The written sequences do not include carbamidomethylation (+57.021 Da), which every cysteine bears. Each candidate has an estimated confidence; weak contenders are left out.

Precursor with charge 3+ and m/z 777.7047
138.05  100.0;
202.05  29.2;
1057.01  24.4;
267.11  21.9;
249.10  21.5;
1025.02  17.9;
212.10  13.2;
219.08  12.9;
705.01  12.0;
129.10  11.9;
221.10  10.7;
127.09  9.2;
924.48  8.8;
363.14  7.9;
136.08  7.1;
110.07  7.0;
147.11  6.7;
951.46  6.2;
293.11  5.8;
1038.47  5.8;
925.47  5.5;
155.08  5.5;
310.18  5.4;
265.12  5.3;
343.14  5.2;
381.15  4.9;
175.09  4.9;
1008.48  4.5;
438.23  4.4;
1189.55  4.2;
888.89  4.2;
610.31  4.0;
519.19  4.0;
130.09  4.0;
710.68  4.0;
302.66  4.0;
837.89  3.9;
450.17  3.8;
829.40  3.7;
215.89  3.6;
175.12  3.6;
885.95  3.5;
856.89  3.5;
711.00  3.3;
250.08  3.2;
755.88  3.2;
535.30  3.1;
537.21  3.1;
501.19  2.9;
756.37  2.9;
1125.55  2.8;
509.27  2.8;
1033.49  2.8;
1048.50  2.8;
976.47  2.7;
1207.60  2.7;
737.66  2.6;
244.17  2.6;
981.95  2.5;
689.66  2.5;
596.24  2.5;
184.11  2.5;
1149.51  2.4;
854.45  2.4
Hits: {"AM(ox)PNMLM(ox)FRPADGKETAGAYK": "firm"}
PTMs: oxidation on M2 and oxidation on M7 | Error: +2.8 ppm | Share of listed intensity explained: 33% | Bonds covered: 13 of 20 | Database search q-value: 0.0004 | Taxon: Brachypodium distachyon | Precursor neutral mass: 2330.092 Da
Peak labels: 1057.01: y19++, 1025.02: y19-CH4SO++, 219.08: b2, 705.01: y19+++, 129.10: y1-H2O, 924.48: y9, 136.08: Imm-Y, 147.11: y1, 951.46: y17++, 155.08: b2-CH4SO, 310.18: y2, 343.14: int PNM, 1008.48: y18++, 438.23: y4, 610.31: y6, 130.09: y1-NH3, 829.40: y15++, 885.95: y16++, 755.88: y14++, 756.37: prec-CH4SO+++, 509.27: y5, 1048.50: y19-NH3++, 1207.60: y12

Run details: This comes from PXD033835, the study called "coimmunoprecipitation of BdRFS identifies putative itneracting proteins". organism=Brachypodium distachyon. Digestion: trypsin. Acquired on Q Exactive HF with HCD.